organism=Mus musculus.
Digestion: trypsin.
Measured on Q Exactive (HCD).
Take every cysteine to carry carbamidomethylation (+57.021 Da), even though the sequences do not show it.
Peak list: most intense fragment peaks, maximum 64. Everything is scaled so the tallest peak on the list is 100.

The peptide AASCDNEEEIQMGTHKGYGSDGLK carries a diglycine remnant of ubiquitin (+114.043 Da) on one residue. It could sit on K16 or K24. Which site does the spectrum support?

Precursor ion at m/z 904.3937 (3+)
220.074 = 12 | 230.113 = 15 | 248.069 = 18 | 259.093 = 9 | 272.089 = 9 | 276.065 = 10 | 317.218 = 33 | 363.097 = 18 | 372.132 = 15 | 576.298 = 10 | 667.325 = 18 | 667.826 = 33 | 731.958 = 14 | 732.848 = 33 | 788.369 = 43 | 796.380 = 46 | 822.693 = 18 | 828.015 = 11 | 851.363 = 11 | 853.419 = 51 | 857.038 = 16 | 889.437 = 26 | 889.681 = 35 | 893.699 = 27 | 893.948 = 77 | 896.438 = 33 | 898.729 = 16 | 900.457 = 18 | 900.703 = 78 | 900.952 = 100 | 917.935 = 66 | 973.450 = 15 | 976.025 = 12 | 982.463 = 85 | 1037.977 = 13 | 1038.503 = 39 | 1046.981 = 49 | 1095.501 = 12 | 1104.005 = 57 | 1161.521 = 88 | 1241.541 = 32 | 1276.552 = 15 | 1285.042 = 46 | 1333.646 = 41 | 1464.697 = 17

What is seen for y3 at 317.218, y6 at 576.298 and y8 at 796.380 fits K16 and does not fit K24. It is on K16, making the peptide AASCDNEEEIQMGTHK(gg)GYGSDGLK.

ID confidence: confident
Peak identities: 317.218 y3, 576.298 y6, 796.380 y8, 1333.646 y12, 667.325 y12++, 1464.697 y13, 732.848 y13++, 853.419 y15++, 917.935 y16++, 982.463 y17++, 1046.981 y18++, 1104.005 y19++, 1161.521 y20++, 1241.541 y21++, 1285.042 y22++, 857.038 y22+++, 230.113 b3, 788.369 y14-NH3++, 973.450 y17-H2O++, 1037.977 y18-H2O++, 1095.501 y19-NH3++, 1276.552 y22-NH3++, 372.132 b4-H2O, 898.729 parent-NH3+++, 220.074 int SC-CO, 248.069 int SC, 259.093 int EE, 276.065 int CD, 363.097 int SCD